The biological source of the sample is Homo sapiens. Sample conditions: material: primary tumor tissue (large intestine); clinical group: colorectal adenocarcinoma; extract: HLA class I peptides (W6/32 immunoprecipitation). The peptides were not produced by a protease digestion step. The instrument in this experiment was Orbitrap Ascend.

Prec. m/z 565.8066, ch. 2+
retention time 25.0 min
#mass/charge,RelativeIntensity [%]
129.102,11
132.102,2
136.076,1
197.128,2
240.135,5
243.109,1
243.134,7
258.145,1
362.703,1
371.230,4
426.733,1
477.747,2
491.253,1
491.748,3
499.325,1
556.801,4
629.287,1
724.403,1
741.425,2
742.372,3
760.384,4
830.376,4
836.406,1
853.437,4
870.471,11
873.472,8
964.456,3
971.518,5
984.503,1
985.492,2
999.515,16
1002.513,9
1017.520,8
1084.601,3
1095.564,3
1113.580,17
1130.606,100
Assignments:
m/z 132.10: y1
m/z 760.38: y6
m/z 873.47: y7
m/z 1002.51: y8
m/z 258.15: b2
m/z 371.23: b3
m/z 499.33: b4
m/z 741.43: b6
m/z 870.47: b7
m/z 999.52: b8
m/z 243.13: y2-H2O
m/z 742.37: y6-H2O
m/z 984.50: y8-H2O
m/z 985.49: y8-NH3
m/z 240.14: b2-H2O
m/z 724.40: b6-NH3
m/z 362.70: b6-NH3²⁺
m/z 853.44: b7-NH3
m/z 426.73: b7-H2O²⁺
m/z 491.25: b8-H2O²⁺
m/z 491.75: b8-NH3²⁺
m/z 971.52: a8
m/z 556.80: prec-H2O²⁺
m/z 1130.61: prec
Rank 1: KELKNQEEL
Certainty: firm
Mods: none
Formula: C48H83N13O18
Theoretical neutral mass: 1129.5979 Da
Error: +0.7 ppm
Intensity explained: 78%
Cleavages seen: 7 of 8
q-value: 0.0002
Protein: C-Jun-amino-terminal kinase-interacting protein 4 (SPAG9, O60271)
Location: 746-754
Taxon: Homo sapiens
Measured neutral mass: 1129.599 Da
Order not fixed by the main ion series: N5-Q6